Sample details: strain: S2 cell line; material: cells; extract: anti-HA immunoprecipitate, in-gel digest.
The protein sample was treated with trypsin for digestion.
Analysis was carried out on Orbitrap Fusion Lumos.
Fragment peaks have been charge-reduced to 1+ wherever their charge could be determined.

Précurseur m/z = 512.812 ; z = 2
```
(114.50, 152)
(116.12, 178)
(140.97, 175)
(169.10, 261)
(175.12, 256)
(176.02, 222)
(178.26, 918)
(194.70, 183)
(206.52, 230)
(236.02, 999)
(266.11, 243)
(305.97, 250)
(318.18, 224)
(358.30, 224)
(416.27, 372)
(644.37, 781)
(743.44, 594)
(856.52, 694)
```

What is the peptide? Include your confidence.
APLVLDQLR (99%)

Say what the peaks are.
644.37 y5+
856.52 y7+
743.44 y6+
416.27 y3+
169.10 b2+
175.12 y1+

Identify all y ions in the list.
y1, y3, y5, y6 and y7.

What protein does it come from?
Myosin heavy chain, non-muscle (zip, Q99323), residues 776 to 784 (not unique: other genes encoding it, 2).

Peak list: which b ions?
b2.